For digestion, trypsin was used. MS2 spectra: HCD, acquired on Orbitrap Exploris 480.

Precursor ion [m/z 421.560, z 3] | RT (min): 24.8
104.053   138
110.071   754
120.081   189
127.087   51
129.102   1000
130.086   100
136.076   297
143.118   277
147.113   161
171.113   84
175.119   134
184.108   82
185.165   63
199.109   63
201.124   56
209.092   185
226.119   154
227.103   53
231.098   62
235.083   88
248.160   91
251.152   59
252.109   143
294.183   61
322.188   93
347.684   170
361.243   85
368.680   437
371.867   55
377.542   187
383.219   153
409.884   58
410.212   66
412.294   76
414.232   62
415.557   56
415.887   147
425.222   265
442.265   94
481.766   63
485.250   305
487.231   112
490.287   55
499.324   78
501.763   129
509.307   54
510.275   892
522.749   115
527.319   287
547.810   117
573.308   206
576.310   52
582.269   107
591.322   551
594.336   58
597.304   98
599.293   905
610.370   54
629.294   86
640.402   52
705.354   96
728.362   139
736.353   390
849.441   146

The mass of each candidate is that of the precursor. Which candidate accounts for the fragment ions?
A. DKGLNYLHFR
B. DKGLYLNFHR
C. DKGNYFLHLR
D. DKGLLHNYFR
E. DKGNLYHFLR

D
Matched b and y ions per candidate: 7 for A, 6 for B, 3 for C, 12 for D and 3 for E.

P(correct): 0.99
Peak labels: 110.071: immonium H, 120.081: immonium F, 136.076: immonium Y, 143.118: int GL-CO, 171.113: int GL, 175.119: y1, 199.109: b4-NH3++, 226.119: b2-H2O, 227.103: b2-NH3, 251.152: int LH, 252.109: int HN, 322.188: y2, 368.680: y5++, 383.219: y9+++, 412.294: int KGLL, 414.232: b4, 415.557: parent-H2O+++, 415.887: parent-NH3+++, 425.222: y6++, 481.766: y7++, 485.250: y3, 499.324: a5, 501.763: y8-NH3++, 509.307: b5-H2O, 510.275: y8++, 527.319: b5, 582.269: y4-NH3, 599.293: y4, 736.353: y5, 849.441: y6